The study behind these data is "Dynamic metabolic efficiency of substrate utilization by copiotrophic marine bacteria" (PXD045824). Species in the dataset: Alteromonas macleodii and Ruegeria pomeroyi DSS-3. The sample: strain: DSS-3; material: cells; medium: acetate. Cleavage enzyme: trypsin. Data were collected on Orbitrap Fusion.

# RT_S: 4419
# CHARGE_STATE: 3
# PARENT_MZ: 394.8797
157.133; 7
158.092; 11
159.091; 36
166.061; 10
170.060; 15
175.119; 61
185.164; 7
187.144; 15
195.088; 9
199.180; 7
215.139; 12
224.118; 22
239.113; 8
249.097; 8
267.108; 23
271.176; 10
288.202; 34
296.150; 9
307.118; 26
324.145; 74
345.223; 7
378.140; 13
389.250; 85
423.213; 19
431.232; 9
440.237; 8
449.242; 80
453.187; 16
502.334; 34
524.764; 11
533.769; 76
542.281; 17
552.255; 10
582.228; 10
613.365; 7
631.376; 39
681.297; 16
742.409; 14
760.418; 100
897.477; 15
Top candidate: VWHEEITLR
Estimated confidence: 0.99
Monoisotopic mass: 1181.6193 Da; Explained intensity: 86%; Source protein: Outer membrane protein assembly factor BamA (bamA, Q5LSU6); Residues: 630-638; Observed mass: 1181.617 Da; Order not fixed by the main ion series: none
Fragment ions: {"175.119": "y1", "288.202": "y2", "389.250": "y3", "502.334": "y4", "631.376": "y5", "760.418": "y6", "897.477": "y7", "449.242": "y7 2+", "542.281": "y8 2+", "423.213": "b3", "552.255": "b4", "681.297": "b5", "158.092": "y1-NH3", "271.176": "y2-NH3", "613.365": "y5-H2O", "742.409": "y6-H2O", "440.237": "y7-H2O 2+", "533.769": "y8-NH3 2+", "187.144": "int(IT-CO)", "215.139": "int(IT)", "239.113": "int(HE-CO)", "249.097": "int(HE-H2O)", "267.108": "int(HE)", "296.150": "int(WH-CO)", "324.145": "int(WH)", "453.187": "int(WHE)", "582.228": "int(WHEE)", "159.091": "immonium W"}